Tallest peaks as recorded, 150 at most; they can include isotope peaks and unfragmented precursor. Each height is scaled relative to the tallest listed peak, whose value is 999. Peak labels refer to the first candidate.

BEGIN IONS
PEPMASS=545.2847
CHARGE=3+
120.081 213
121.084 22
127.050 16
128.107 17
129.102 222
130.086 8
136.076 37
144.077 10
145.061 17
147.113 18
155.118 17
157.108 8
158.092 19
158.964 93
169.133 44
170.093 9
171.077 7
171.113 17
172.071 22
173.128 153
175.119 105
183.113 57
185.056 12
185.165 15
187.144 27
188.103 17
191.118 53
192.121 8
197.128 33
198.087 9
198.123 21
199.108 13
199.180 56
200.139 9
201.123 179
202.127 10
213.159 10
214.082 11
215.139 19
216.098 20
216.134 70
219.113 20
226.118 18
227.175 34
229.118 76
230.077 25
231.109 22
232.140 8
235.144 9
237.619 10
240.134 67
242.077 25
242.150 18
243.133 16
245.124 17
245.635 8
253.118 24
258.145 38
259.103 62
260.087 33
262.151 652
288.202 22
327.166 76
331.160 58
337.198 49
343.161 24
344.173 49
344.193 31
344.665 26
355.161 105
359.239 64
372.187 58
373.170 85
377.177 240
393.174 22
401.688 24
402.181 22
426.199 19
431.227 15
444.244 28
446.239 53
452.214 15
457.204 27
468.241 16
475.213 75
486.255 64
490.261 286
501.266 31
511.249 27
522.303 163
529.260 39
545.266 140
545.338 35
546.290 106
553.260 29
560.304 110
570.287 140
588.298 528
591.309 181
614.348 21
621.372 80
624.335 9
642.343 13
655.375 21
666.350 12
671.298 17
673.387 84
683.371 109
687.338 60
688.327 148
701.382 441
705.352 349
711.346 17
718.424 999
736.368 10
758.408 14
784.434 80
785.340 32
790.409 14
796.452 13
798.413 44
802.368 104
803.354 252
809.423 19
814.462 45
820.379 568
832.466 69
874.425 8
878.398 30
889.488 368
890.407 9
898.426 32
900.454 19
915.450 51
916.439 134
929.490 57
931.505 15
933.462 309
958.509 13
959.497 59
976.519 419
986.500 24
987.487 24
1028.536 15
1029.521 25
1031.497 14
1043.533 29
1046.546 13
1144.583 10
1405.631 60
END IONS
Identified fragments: 175.119 = y1, 262.151 = y2, 377.177 = y3, 490.261 = y4, 245.635 = y4 2+, 591.309 = y5, 705.352 = y6, 820.379 = y7, 933.462 = y8, 1046.546 = y9, 216.134 = b2, 331.160 = b3, 475.213 = b5, 588.298 = b6, 701.382 = b7, 814.462 = b8, 929.490 = b9, 1043.533 = b10, 1144.583 = b11, 157.108 = y1-H2O, 158.092 = y1-NH3, 245.124 = y2-NH3, 687.338 = y6-H2O, 688.327 = y6-NH3, 344.173 = y6-H2O 2+, 344.665 = y6-NH3 2+, 802.368 = y7-H2O, 803.354 = y7-NH3, 401.688 = y7-H2O 2+, 402.181 = y7-NH3 2+, 915.450 = y8-H2O, 916.439 = y8-NH3, 1028.536 = y9-H2O, 1029.521 = y9-NH3, 198.123 = b2-H2O, 199.108 = b2-NH3, 457.204 = b5-H2O, 570.287 = b6-H2O, 683.371 = b7-H2O, 796.452 = b8-H2O, 560.304 = a6, 673.387 = a7, 127.050 = internal GS-H2O, 145.061 = internal GS, 173.128 = internal SI-CO, 183.113 = internal SI-H2O, 187.144 = internal TL-CO, 188.103 = internal NT-CO, 197.128 = internal TL-H2O, 198.087 = internal NT-H2O, 199.180 = internal II-CO, 201.123 = internal SI, 215.139 = internal TL, 216.098 = internal NT, 227.175 = internal II, 229.118 = internal LD, 230.077 = internal DN, 240.134 = internal GSI-H2O, 242.077 = internal DGS-H2O, 258.145 = internal GSI, 260.087 = internal DGS, 343.161 = internal LDN, 373.170 = internal DGSI, 202.127 = internal SI isotope
Rank 1: SKDGSIILDNTLDSR
Conf.: confident, 99%
Error: +0.2 ppm
Explained intensity: 57%
Backbone bonds with an ion: 12 of 14
From protein: V-type proton ATPase subunit E (atpE, A0A2K5ANP8)

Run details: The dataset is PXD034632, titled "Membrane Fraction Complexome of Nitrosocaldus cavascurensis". The sample was prepared from Candidatus Nitrosocaldus cavascurensis. Sample conditions: material: cell membrane fraction; medium: freshwater medium with 1 mM ammonium chloride and 1 mM pyruvate; setting: bioreactor batch culture at 68 °C, pH 7.0; extract: n-dodecyl-beta-D-maltoside solubilized membrane proteins, blue-native PAGE gel bands. Digestion was done with trypsin. Measurements were performed with Q Exactive HF as the instrument. Processing: isotope clusters collapsed and converted to charge 1; other peaks left as measured.